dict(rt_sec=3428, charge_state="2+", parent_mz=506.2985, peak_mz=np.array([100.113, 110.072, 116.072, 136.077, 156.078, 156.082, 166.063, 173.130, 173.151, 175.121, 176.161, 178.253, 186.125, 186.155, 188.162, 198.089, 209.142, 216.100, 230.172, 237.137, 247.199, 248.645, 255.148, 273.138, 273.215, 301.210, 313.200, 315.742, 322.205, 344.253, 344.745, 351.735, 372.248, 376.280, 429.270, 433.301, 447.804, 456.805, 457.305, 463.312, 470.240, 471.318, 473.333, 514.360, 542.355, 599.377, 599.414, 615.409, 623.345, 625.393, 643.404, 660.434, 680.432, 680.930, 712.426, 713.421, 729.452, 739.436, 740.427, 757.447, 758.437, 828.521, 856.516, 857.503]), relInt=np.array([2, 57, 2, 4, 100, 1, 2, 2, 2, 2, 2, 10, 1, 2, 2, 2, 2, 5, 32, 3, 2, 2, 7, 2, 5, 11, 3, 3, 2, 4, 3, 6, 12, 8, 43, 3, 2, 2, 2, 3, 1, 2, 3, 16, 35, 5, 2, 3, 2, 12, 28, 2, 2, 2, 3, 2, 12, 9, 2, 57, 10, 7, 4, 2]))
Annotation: immonium H = 110.072 | y1+ = 156.078 | internal-TN-H2O = 198.089 | internal-TN = 216.100 | whole tag = 230.172 | y2-H2O+ = 237.137 | y2+ = 255.148 | a1+ = 273.215 | b1+ = 301.210 | a2+ = 344.253 | b2+ = 372.248 | b3+ = 429.270 | y4+ = 470.240 | a4+ = 514.360 | b4+ = 542.355 | a5+ = 615.409 | b5-H2O+ = 625.393 | b5+ = 643.404 | a6+ = 729.452 | b6-H2O+ = 739.436 | b6-NH3+ = 740.427 | b6+ = 757.447 | a7+ = 828.521 | b7+ = 856.516
Top candidate: [+229.1629]-AAGITNVH
Reliability: confident
Modified residues: a TMT 6/10/11-plex tag on the N-terminus; Calculated mass: 1010.5712 Da; Backbone bonds with an ion: 7 of 7; Cleavage: one end was not made by the enzyme; Order taken from the database: none

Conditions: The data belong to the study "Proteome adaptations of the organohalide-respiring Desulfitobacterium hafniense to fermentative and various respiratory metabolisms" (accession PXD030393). The biological material was derived from Desulfitobacterium hafniense DCB-2. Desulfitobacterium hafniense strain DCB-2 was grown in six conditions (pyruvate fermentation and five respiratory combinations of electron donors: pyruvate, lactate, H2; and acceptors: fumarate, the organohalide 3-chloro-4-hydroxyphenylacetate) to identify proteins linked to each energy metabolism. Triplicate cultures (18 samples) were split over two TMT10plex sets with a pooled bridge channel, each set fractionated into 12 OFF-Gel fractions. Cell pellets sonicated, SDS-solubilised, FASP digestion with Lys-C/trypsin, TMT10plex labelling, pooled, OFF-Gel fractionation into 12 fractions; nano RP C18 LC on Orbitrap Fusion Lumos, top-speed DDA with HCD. Recorded for this sample: strain: DCB-2; material: cells; extract: OFF-Gel peptide fraction; fraction: 11. enzyme=trypsin. Note that the data were acquired on Orbitrap Fusion Lumos with HCD fragmentation.